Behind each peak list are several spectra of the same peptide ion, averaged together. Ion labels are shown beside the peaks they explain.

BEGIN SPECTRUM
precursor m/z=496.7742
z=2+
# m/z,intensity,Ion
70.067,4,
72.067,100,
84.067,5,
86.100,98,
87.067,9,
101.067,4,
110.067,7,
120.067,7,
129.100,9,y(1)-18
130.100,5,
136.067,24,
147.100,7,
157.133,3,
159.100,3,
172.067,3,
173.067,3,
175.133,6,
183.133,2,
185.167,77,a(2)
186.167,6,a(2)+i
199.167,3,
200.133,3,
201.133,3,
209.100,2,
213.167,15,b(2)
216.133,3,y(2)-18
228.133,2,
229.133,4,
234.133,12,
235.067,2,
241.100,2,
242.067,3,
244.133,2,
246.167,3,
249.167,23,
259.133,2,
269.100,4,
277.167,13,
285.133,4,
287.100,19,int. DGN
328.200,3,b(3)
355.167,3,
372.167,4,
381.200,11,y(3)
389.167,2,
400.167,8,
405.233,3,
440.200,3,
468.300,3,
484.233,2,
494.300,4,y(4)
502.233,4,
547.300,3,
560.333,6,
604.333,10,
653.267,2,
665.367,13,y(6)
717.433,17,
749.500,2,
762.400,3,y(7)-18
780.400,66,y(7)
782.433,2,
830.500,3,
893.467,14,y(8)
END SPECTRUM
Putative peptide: VLDGNLFSK, probability 99%
Formula: C45H73N11O14; Monoisotopic mass: 991.5338 Da; Cleavages seen: 5 of 8

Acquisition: The sample under study is from Rattus norvegicus. The peptide ions were fragmented by CID.